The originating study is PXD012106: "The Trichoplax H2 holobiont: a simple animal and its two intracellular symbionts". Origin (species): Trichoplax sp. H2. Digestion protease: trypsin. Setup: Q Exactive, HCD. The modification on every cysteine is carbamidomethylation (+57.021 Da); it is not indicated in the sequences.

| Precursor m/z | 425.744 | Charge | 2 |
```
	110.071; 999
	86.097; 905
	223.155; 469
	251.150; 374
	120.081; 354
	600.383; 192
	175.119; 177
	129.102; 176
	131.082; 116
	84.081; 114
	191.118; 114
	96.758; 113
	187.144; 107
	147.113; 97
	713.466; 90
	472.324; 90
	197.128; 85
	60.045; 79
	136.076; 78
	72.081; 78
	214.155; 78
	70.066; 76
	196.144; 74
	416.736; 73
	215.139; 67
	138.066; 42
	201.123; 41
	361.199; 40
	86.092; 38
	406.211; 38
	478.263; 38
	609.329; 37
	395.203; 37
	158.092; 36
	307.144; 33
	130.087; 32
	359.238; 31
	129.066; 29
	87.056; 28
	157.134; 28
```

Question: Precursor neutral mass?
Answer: 849.473 Da, found by subtracting 1.00728 from the m/z and multiplying the difference by 2.

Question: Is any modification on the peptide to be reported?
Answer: No, none.

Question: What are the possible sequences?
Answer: QILTYGR
Probability correct: 0.85
Lower-ranked matches: none

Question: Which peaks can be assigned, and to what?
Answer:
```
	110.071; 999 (unknown)
	86.097; 905 (immonium L/I)
	223.155; 469 (unknown)
	251.150; 374 (unknown)
	120.081; 354 (unknown)
	600.383; 192 (unknown)
	175.119; 177 (y1)
	129.102; 176 (unknown)
	131.082; 116 (unknown)
	84.081; 114 (unknown)
	191.118; 114 (unknown)
	96.758; 113 (unknown)
	187.144; 107 (unknown)
	147.113; 97 (unknown)
	713.466; 90 (unknown)
	472.324; 90 (unknown)
	197.128; 85 (unknown)
	60.045; 79 (unknown)
	136.076; 78 (immonium Y)
	72.081; 78 (unknown)
	214.155; 78 (a2)
	70.066; 76 (unknown)
	196.144; 74 (unknown)
	416.736; 73 (prec-H2O^2)
	215.139; 67 (unknown)
	138.066; 42 (unknown)
	201.123; 41 (unknown)
	361.199; 40 (unknown)
	86.092; 38 (unknown)
	406.211; 38 (unknown)
	478.263; 38 (unknown)
	609.329; 37 (y5)
	395.203; 37 (y3)
	158.092; 36 (y1-NH3)
	307.144; 33 (unknown)
	130.087; 32 (unknown)
	359.238; 31 (unknown)
	129.066; 29 (unknown)
	87.056; 28 (unknown)
	157.134; 28 (unknown)
```